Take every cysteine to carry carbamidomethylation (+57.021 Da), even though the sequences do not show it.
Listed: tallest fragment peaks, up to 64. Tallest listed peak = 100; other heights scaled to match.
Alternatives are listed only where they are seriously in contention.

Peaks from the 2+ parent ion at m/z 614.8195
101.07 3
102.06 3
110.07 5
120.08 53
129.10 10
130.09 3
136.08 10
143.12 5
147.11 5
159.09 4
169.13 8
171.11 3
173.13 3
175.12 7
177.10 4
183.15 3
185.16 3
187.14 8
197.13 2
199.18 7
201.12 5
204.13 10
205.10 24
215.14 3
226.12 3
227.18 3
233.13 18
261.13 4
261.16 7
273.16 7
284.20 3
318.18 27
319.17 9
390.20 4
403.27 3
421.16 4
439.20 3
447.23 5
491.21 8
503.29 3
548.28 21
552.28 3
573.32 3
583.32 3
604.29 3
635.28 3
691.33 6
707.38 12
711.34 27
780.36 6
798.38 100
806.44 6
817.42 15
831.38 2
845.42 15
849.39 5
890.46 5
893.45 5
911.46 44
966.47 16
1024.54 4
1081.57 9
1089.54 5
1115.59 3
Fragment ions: y1 = 175.12; y4 = 447.23; y5 = 548.28; y6 = 711.34; y7 = 798.38; y8 = 911.46; y9 = 1024.54; y10 = 1081.57; b2 = 205.10; b3 = 318.18; y7-H2O = 780.36; a2 = 177.10; int GL-CO = 143.12; int GL = 171.11; int LS-CO = 173.13; int LL-CO = 199.18; int LS = 201.12; int LL = 227.18; int GLL = 284.20; imm(Q) = 101.07; imm(F) = 120.08; imm(Y) = 136.08
Hits:
1) FGLLSYTQSGR (99%)
Modifications: none | Calculated mass: 1227.6248 Da | Share of listed intensity explained: 60% | Source protein: Valine--tRNA ligase, mitochondrial (Tb06.26G9.740, Q587B4) | Stretches of unproven order: Q8-G10

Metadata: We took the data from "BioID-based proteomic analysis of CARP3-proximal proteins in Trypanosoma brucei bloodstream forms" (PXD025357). Taxon: Trypanosoma brucei. Recorded for this sample: material: cells; time: bloodstream form. The peptides result from digestion with trypsin. What were the spectra measured on? Q Exactive. The peak lists were processed by MaxQuant, which moves fragments of known charge to their 1+ m/z.